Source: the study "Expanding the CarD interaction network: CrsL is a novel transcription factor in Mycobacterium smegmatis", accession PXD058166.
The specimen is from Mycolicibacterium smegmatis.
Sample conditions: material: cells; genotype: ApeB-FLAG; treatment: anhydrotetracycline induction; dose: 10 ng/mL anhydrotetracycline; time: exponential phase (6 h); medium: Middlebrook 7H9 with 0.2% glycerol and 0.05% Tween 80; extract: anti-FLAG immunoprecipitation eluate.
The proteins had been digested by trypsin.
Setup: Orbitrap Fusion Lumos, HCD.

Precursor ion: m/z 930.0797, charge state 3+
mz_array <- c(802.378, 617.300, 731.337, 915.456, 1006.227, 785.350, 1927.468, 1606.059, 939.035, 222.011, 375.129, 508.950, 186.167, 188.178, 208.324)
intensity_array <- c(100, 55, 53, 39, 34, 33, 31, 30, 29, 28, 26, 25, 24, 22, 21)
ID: LVDYDFTAAM(ox)EDELDEIANGQEQR, 60%
Precursor neutral mass: 2787.217 Da
Identified fragments:
y5 617.300
y6 731.337
y7 802.378
y8 915.456
y7-17 785.350